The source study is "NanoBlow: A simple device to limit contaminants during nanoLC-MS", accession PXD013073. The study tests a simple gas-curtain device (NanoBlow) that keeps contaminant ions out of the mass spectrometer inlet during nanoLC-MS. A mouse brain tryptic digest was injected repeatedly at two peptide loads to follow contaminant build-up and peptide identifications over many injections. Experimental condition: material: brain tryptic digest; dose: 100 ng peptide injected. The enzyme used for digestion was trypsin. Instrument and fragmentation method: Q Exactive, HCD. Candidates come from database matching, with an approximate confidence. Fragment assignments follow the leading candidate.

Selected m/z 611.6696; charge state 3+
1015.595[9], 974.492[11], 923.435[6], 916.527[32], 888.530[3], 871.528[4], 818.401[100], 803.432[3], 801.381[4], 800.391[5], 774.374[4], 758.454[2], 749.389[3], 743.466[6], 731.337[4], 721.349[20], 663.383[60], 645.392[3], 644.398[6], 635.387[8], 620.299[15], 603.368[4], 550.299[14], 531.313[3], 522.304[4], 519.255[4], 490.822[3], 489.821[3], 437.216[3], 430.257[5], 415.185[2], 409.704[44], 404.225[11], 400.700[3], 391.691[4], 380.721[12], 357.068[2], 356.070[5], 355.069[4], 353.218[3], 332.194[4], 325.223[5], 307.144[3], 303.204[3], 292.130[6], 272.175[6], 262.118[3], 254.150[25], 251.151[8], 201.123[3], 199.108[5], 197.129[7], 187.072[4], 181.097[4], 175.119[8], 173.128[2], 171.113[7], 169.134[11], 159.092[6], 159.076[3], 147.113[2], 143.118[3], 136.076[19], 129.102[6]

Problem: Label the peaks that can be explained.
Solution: [(143.118, "internal GL-CO"), (159.076, "internal EG-CO"), (169.134, "internal PV-CO"), (171.113, "internal GL"), (175.119, "y1"), (181.097, "internal PT-H2O"), (187.072, "internal EG"), (197.129, "internal PV"), (199.108, "internal PT"), (251.151, "b2"), (254.150, "internal PVG"), (332.194, "b6++"), (353.218, "internal PVGV"), (380.721, "b7++"), (400.700, "y7-H2O++"), (404.225, "y3"), (409.704, "y7++"), (415.185, "internal PTTD"), (430.257, "b8++"), (437.216, "b4"), (519.255, "y4"), (522.304, "a5"), (550.299, "b5"), (620.299, "y5"), (635.387, "a6"), (663.383, "b6"), (721.349, "y6"), (800.391, "y7-H2O"), (801.381, "y7-NH3"), (818.401, "y7"), (888.530, "a9"), (916.527, "b9"), (974.492, "y9"), (1015.595, "b10")]

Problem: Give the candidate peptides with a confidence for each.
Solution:
1. HLEGLLPVGVPTTDTQR (99%)

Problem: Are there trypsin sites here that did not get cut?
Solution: The peptide contains none.

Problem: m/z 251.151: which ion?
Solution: Assignment for m/z 251.151: b2, i.e. the first 2 residues (HL), charge 1+.

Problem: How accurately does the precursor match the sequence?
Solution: Using the theoretical m/z of 611.6670, one obtains an error of +4.2 ppm.

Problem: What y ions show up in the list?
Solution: y1, y3, y4, y5, y6, y7 and y9.